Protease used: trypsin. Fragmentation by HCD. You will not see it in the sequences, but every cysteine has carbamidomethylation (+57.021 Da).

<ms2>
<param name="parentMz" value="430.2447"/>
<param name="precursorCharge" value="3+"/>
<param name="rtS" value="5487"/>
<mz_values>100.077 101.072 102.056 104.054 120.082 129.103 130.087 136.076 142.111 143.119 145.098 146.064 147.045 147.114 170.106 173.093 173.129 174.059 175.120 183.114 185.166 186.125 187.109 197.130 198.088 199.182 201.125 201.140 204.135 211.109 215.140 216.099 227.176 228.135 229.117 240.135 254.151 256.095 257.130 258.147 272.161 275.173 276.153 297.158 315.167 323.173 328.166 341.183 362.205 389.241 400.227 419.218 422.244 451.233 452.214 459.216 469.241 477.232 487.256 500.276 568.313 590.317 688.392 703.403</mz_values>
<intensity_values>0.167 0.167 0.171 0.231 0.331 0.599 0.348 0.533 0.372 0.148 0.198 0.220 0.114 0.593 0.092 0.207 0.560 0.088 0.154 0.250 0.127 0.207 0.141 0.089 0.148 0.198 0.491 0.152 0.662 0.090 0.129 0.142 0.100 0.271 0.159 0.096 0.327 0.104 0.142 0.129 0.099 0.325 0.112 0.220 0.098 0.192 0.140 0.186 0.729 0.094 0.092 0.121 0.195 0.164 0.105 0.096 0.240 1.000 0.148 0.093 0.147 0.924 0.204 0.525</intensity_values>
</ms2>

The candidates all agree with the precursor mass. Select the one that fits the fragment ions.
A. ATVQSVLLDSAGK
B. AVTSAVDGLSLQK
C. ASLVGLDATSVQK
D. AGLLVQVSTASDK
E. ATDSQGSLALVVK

The answer is A, ATVQSVLLDSAGK.

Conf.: 99%
Ions assigned:
101.072 → immonium Q
129.103 → y1-H2O
130.087 → y1-NH3
145.098 → a2
147.114 → y1
173.093 → b2
173.129 → int. TV-CO
183.114 → int. TV-H2O
186.125 → y2-H2O
187.109 → y2-NH3
198.088 → int. QS-H2O
199.182 → int. LL-CO
201.125 → int. TV
204.135 → y2
216.099 → int. QS
227.176 → int. LL
228.135 → int. VQ
254.151 → b3-H2O
258.147 → y3-NH3
272.161 → b3
275.173 → y3
297.158 → int. VQS-H2O
315.167 → int. VQS
362.205 → y4
469.241 → b5-H2O
477.232 → y5
487.256 → b5
500.276 → y10-H2O^2
568.313 → b6-H2O
590.317 → y6
703.403 → y7